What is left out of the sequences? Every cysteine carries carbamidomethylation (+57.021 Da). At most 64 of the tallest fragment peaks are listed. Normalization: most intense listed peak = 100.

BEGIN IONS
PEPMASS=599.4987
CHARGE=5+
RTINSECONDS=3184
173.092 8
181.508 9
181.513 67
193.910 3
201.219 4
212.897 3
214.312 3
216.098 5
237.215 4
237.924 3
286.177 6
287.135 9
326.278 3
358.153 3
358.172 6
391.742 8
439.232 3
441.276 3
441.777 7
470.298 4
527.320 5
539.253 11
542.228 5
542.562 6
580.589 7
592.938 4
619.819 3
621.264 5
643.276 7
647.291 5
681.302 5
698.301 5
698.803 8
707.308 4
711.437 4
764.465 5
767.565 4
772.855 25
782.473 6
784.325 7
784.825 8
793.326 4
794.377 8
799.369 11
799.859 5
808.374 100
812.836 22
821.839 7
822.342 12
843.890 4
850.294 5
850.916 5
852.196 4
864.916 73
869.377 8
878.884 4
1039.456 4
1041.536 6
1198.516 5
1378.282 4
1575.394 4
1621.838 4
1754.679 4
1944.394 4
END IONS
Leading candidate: TALALGIAAVASQALGGDGASPEDVHMDAER [probable]
Mods: none | Chemical formula: C125H205N37O46S | Theoretical neutral mass: 2992.4560 Da | Precursor error: +0.4 ppm | Bonds covered: 13 of 30 | Species: Chlamydomonas reinhardtii
Matched peaks:
- 173.092: b2
- 216.098: int. GAS
- 286.177: b3
- 287.135: y2-NH3
- 358.172: y3-NH3
- 470.298: b5
- 527.320: b6
- 542.228: y9-H2O++
- 621.264: y5
- 643.276: y11++
- 681.302: y20+++
- 698.301: y13-H2O++
- 698.803: y13-NH3++
- 707.308: y13++
- 711.437: b8
- 764.465: b9-H2O
- 782.473: b9
- 784.325: y15-H2O++
- 784.825: y15-NH3++
- 793.326: y15++
- 812.836: y16-H2O++
- 821.839: y16++
- 822.342: y16++ isotope
- 869.377: y17-H2O++
- 1198.516: y10

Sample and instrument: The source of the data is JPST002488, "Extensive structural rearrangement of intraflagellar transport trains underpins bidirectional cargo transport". The origin of the sample is Chlamydomonas reinhardtii. Conditions of this sample: strain: CC-4422 (dhc1b-3, mt+); genotype: dhc1b-3 temperature-sensitive dynein-2 heavy chain mutant; material: cilia; treatment: 34 °C for 10 hours, in situ DSSO cross-linking; medium: Tris-acetate-phosphate (TAP); extract: DSSO cross-linked peptides, size exclusion chromatography fraction; fraction: SEC A4. The protein sample was treated with trypsin for digestion. Measured on Orbitrap Eclipse.